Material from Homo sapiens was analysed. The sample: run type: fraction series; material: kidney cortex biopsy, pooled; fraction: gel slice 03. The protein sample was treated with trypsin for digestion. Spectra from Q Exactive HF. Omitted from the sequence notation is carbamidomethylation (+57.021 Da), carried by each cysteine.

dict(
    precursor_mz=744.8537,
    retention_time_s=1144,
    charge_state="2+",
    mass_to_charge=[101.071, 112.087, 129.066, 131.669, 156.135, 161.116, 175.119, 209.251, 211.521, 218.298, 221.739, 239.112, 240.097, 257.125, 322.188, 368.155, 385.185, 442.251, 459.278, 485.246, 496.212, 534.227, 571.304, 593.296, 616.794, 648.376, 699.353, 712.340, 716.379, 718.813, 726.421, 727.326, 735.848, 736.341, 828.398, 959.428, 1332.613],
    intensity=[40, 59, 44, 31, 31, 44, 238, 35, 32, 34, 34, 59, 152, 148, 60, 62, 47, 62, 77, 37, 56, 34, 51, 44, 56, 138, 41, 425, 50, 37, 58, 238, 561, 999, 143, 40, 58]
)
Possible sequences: {"QQQQMEQERQR": 0.99}
Modified residues: none
Molecular formula: C57H97N23O22S
Theoretical neutral mass: 1487.6899 Da
Precursor mass error: +2.0 ppm
Matched intensity: 66%
Cleavages seen: 5 of 10
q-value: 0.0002
Protein's organism: Homo sapiens
Observed mass: 1487.693 Da
Order taken from the database: Q4-E6, Q7-E8, R9-Q10
Peak labels: 175.119 y1, 459.278 y3, 716.379 y5, 616.794 y9++, 257.125 b2, 385.185 b3, 442.251 y3-NH3, 699.353 y5-NH3, 828.398 y6-NH3, 959.428 y7-NH3, 239.112 b2-H2O, 240.097 b2-NH3, 368.155 b3-NH3, 496.212 b4-NH3, 101.071 a1, 735.848 parent-H2O++, 736.341 parent-NH3++, 112.087 imm(R-NH3)